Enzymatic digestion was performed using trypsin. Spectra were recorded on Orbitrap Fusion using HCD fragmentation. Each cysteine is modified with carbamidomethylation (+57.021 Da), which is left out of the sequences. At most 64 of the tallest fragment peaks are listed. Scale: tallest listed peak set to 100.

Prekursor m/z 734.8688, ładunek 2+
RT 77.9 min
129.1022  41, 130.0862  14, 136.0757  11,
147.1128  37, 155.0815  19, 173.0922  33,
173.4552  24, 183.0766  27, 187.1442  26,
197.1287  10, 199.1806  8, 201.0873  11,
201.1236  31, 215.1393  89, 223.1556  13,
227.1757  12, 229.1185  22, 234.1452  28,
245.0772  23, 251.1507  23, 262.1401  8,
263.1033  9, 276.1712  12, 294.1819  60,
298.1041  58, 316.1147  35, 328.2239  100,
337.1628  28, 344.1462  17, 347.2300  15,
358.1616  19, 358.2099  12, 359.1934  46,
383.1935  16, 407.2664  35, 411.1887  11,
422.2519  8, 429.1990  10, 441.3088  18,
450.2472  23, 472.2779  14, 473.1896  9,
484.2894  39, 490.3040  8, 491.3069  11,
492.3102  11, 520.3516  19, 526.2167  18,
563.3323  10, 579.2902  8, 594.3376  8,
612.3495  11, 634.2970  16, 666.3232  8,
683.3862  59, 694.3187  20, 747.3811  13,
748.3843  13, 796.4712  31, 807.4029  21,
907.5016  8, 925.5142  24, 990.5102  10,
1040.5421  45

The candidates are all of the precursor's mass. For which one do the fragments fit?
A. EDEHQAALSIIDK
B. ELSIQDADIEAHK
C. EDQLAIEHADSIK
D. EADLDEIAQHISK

Answer: D
Matched b and y fragment ions: 3 for A, 1 for B, 3 for C and 12 for D.

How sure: very high
Assigned peaks: 147.1128 = y1; 234.1452 = y2; 347.2300 = y3; 484.2894 = y4; 612.3495 = y5; 683.3862 = y6; 796.4712 = y7; 925.5142 = y8; 1040.5421 = y9; 201.0873 = b2; 316.1147 = b3; 429.1990 = b4; 129.1022 = y1-H2O; 130.0862 = y1-NH3; 594.3376 = y5-H2O; 907.5016 = y8-H2O; 183.0766 = b2-H2O; 298.1041 = b3-H2O; 411.1887 = b4-H2O; 526.2167 = b5-H2O; 173.0922 = a2; 337.1628 = int(AQH); 344.1462 = int(DLD); 358.1616 = int(LDE); 450.2472 = int(IAQH); 473.1896 = int(DLDE)